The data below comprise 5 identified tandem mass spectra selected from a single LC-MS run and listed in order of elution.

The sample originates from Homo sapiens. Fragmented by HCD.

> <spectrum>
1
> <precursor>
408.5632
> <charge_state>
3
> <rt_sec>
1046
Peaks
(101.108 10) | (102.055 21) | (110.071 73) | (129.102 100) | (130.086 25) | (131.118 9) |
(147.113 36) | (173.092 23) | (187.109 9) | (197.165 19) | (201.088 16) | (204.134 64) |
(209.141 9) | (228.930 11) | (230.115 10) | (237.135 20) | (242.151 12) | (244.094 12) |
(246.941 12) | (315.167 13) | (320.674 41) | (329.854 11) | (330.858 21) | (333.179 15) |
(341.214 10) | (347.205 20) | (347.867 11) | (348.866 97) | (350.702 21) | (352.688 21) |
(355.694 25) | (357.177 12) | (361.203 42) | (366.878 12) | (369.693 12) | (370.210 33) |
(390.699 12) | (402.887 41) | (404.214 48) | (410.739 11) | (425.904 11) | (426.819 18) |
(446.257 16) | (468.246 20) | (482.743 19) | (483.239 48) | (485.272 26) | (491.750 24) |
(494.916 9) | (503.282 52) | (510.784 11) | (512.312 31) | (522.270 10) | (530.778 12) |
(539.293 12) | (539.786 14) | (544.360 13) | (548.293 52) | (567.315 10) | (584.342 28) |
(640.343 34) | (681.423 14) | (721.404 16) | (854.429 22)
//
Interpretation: KLQDVHVAEGK
Chance of being right: 0.99
Alternatives: none
Formula: C53H90N16O17
Calculated mass: 1222.6670 Da
Order not shown by the fragments: none
Fragment ions:
101.108  a(1)
102.055  immonium E
110.071  immonium H
129.102  y(1)-H2O
130.086  y(1)-NH3
147.113  y(1)
173.092  internal AE-CO
187.109  y(2)-NH3
201.088  internal AE
204.134  y(2)
209.141  internal VH-CO
237.135  internal VH
242.151  internal LQ
244.094  internal QD
315.167  y(3)-H2O
320.674  y(6)²⁺
333.179  y(3)
352.688  b(6)-NH3²⁺
357.177  internal LQD
361.203  b(6)²⁺
370.210  y(7)²⁺
402.887  parent-NH3³⁺
404.214  y(4)
410.739  b(7)²⁺
446.257  b(8)²⁺
468.246  b(4)-NH3
482.743  y(9)-H2O²⁺
483.239  y(9)-NH3²⁺
485.272  b(4)
491.750  y(9)²⁺
503.282  y(5)
510.784  b(9)²⁺
530.778  b(10)-NH3²⁺
539.293  b(10)²⁺
539.786  y(10)-NH3²⁺
548.293  y(10)²⁺
567.315  b(5)-NH3
584.342  b(5)
640.343  y(6)
721.404  b(6)
854.429  y(8)

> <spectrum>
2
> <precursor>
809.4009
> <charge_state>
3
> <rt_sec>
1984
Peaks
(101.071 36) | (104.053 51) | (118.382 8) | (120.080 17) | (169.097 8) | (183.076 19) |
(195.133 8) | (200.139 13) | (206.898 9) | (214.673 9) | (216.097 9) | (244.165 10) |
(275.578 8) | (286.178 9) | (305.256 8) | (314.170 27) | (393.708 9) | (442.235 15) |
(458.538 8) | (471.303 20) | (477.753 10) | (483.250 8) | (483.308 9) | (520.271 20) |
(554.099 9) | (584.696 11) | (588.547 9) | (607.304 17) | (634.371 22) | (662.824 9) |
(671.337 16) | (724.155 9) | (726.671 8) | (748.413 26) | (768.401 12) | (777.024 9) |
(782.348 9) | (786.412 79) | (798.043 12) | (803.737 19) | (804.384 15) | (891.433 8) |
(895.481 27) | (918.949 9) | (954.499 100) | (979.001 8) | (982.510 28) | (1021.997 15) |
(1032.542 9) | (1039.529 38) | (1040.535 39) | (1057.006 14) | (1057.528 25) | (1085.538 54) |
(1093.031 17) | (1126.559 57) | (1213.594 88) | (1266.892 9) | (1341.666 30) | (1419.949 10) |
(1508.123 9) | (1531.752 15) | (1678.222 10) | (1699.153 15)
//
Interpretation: (ac)-SALASRSAPAMQSSGSFNYARPK
Chance of being right: 0.99
Alternatives: none
Formula: C103H164N32O34S
Calculated mass: 2425.1808 Da
Order not shown by the fragments: S1-L3, A4-A8, A20-R21, P22-K23
Fragment ions:
101.071  immonium Q
104.053  immonium M
120.080  immonium F
169.097  internal AP
183.076  b(2)-H2O
216.097  internal QS
244.165  y(2)
286.178  a(3)
314.170  b(3)
393.708  b(8)²⁺
442.235  b(9)²⁺
471.303  y(4)
477.753  b(10)²⁺
483.250  y(8)-NH3²⁺
520.271  y(9)²⁺
607.304  b(12)²⁺
634.371  y(5)
662.824  y(12)-NH3²⁺
671.337  y(12)²⁺
748.413  y(6)
768.401  b(8)-H2O
786.412  b(8)
895.481  y(7)
954.499  b(10)
982.510  y(8)
1039.529  y(9)
1040.535  y(9) M+1
1057.006  y(20)²⁺
1085.538  b(11)
1126.559  y(10)
1213.594  b(12)
1341.666  y(12)

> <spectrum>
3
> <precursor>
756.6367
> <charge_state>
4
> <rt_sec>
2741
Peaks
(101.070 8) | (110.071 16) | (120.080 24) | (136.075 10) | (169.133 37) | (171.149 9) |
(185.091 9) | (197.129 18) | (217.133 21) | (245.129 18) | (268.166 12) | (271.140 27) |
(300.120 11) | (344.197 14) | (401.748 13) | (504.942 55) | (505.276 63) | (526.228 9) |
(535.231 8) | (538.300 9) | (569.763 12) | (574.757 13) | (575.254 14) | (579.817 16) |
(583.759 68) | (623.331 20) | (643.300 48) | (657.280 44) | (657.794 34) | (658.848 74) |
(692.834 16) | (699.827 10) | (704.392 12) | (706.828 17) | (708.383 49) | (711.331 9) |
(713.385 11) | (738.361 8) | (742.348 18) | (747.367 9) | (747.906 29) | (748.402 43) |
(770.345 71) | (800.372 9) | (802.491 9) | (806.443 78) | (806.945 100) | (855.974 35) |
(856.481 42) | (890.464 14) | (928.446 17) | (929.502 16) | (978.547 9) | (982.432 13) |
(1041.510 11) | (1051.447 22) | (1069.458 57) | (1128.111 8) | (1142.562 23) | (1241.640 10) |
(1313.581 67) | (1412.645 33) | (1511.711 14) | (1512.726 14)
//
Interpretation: FNEEHIPDSPFVVPVASPSGDARRLTVS
Chance of being right: 0.90
Alternatives: none
Formula: C134H207N37O43
Calculated mass: 3022.5148 Da
Order not shown by the fragments: F1-I6, P7-D8, P18-D21, A22-S28
Fragment ions:
110.071  immonium H
120.080  immonium F
169.133  internal VP-CO
185.091  internal SP
197.129  internal VP
217.133  internal PF-CO
245.129  internal PF
268.166  y(7)³⁺
300.120  internal PDS
344.197  internal PFV
401.748  y(7)²⁺
504.942  y(15)³⁺
505.276  y(15)³⁺ M+1
526.228  b(9)-H2O²⁺
535.231  b(9)²⁺
574.757  b(10)-H2O²⁺
575.254  b(10)-H2O²⁺ M+1
579.817  y(11)²⁺
583.759  b(10)²⁺
623.331  y(12)²⁺
658.848  y(13)²⁺
706.828  b(12)²⁺
708.383  y(14)²⁺
742.348  a(6)
747.906  y(15)-H2O²⁺
748.402  y(15)-NH3²⁺
770.345  b(6)
802.491  y(7)
806.443  y(16)²⁺
806.945  y(16)²⁺ M+1
855.974  y(17)²⁺
856.481  y(17)²⁺ M+1
929.502  y(18)²⁺
982.432  b(8)
1051.447  b(9)-H2O
1069.458  b(9)
1313.581  b(11)
1412.645  b(12)
1511.711  b(13)
1512.726  b(13) M+1

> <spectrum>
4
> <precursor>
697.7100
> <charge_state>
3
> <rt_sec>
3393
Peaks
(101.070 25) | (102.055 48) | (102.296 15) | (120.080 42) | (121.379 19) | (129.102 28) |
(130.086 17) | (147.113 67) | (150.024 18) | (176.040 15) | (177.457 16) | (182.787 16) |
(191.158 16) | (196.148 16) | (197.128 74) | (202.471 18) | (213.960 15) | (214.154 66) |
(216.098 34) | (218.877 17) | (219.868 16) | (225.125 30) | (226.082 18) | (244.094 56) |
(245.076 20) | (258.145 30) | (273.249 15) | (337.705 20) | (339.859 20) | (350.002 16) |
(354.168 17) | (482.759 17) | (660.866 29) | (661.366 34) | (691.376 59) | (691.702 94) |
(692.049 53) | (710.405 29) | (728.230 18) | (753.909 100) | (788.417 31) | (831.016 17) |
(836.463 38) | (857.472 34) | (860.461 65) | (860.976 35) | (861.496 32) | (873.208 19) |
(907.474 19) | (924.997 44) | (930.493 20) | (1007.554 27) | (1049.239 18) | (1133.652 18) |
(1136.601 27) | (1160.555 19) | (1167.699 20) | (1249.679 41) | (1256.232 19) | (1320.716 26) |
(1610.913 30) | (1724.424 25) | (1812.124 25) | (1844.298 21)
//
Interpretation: QLENVSVALEFLDRESIK as its M+1 isotope
Chance of being right: 0.90
Alternatives: none
Formula: C92H152N24O31
Calculated mass: 2089.1055 Da
Order not shown by the fragments: Q1-L2, N4-V5, F11-I17
Fragment ions:
101.070  a(1)
102.055  immonium E
120.080  immonium F
129.102  y(1)-H2O
130.086  y(1)-NH3
147.113  y(1)
214.154  a(2)
216.098  internal EN-CO
225.125  b(2)-NH3
226.082  internal EN-H2O
244.094  internal EN
258.145  internal SVA
354.168  b(3)-NH3
660.866  y(11)²⁺
661.366  y(11)²⁺ M+1
691.376  parent-H2O³⁺
691.702  parent-NH3³⁺
710.405  y(12)²⁺
753.909  y(13)²⁺
860.461  y(15)²⁺
924.997  y(16)²⁺
1007.554  y(8)
1136.601  y(9)
1249.679  y(10)
1320.716  y(11)

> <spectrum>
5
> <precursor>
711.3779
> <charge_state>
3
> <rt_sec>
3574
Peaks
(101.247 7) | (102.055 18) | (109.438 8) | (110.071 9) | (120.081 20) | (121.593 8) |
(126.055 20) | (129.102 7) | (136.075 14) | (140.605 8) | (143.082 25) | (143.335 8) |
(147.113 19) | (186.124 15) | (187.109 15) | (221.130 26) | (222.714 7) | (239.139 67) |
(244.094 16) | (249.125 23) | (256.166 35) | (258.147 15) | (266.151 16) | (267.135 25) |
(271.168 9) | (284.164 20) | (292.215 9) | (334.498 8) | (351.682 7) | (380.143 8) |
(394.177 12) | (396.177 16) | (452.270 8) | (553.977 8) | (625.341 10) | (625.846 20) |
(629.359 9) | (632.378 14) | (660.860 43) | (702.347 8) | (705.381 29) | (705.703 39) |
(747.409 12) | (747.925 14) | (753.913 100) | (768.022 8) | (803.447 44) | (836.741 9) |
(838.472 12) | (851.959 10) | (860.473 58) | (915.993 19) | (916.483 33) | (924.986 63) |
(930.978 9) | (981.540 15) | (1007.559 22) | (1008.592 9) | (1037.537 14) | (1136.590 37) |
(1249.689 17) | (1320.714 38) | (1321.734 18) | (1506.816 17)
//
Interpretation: (ac)-QLENVSVALEFLDRESIK
Chance of being right: 0.99
Alternatives: none
Formula: C94H154N24O32
Calculated mass: 2131.1161 Da
Order not shown by the fragments: E3-N4, S6-V7, R14-I17
Fragment ions:
102.055  immonium E
120.081  immonium F
129.102  y(1)-H2O
143.082  a(1)
147.113  y(1)
187.109  internal VS
244.094  internal EN
256.166  a(2)
258.147  internal SVA
266.151  b(2)-H2O
267.135  b(2)-NH3
284.164  b(2)
396.177  b(3)-NH3
625.341  y(10)²⁺
632.378  y(5)
660.860  y(11)²⁺
705.381  parent-H2O³⁺
705.703  parent-NH3³⁺
747.409  y(6)
753.913  y(13)²⁺
803.447  y(14)²⁺
851.959  y(15)-NH3²⁺
860.473  y(7)
915.993  y(16)-H2O²⁺
916.483  y(16)-NH3²⁺
924.986  y(16)²⁺
981.540  y(17)²⁺
1007.559  y(8)
1136.590  y(9)
1249.689  y(10)
1320.714  y(11)
1506.816  y(13)